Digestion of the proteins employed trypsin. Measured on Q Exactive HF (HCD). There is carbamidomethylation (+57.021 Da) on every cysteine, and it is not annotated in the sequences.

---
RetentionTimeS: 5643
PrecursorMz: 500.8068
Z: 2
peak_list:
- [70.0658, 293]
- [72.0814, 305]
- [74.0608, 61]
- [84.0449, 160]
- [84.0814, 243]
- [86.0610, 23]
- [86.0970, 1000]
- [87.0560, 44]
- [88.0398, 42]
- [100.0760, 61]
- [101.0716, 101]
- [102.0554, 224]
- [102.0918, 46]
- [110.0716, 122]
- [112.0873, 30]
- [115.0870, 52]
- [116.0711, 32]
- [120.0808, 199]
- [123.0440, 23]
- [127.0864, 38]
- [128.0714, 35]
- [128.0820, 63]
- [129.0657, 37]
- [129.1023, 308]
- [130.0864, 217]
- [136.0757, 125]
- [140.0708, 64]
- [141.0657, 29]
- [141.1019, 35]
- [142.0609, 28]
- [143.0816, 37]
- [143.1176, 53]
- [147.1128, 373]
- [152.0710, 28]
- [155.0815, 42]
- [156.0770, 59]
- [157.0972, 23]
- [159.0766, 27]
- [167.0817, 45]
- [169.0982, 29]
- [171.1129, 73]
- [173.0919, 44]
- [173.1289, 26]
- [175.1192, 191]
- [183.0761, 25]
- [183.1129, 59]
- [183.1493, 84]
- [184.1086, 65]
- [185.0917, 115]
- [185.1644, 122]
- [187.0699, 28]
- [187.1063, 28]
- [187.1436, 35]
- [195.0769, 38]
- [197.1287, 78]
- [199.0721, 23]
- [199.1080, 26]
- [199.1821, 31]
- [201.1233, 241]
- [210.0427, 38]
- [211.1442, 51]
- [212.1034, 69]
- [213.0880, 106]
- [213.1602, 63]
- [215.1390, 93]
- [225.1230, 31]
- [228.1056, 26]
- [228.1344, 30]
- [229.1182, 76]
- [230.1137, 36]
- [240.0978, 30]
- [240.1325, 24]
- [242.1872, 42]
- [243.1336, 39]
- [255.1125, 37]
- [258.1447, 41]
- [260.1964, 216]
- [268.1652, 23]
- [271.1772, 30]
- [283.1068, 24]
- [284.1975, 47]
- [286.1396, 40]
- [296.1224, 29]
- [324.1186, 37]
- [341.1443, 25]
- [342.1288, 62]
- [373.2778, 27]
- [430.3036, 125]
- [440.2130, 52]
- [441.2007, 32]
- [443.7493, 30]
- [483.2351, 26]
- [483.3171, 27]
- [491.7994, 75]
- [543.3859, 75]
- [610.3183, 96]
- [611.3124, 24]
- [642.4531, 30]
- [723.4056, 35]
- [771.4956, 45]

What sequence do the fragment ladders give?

The precursor sits at m/z 500.8068 with charge 2+, so the neutral mass is 999.599 Da.

Series: y; read from: C-terminus; start: water plus a proton (19.018):
y1 147.1128: +128.0950 = K
y2 260.1964: +113.0836 = L/I
y3 373.2778: +113.0814 = L/I
y4 430.3036: +57.0258 = G
y5 543.3859: +113.0823 = L/I
y6 642.4531: +99.0672 = V
y7 771.4956: +129.0425 = E
From the last y ion to the intact peptide (MH+): 229.11 = a gap (could be Q + T, in either order)

Combined: <229.11>EVLGLLK. These steps give only the mass of each gap. I and L are not distinguished.

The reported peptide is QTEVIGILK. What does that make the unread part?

- QT: calculated 229.106, observed 229.11
Whole peptide: calculated 999.596 Da, measured 999.599.

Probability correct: 0.99
Peak identities:
- 72.08: V immonium
- 74.06: T immonium
- 84.04: E-H2O immonium
- 84.08: K-NH3 immonium
- 86.10: L/I immonium
- 101.07: a1
- 102.06: E immonium
- 129.10: y1-H2O
- 130.09: y1-NH3
- 147.11: y1
- 212.10: b2-H2O
- 213.09: b2-NH3
- 230.11: b2
- 242.19: y2-H2O
- 260.20: y2
- 284.20: IGI internal
- 341.14: b3-H2O
- 342.13: b3-NH3
- 373.28: y3
- 430.30: y4
- 440.21: b4-H2O
- 441.20: b4-NH3
- 491.80: prec-H2O^2+
- 543.39: y5
- 610.32: b6-H2O
- 642.45: y6
- 723.41: b7-H2O
- 771.50: y7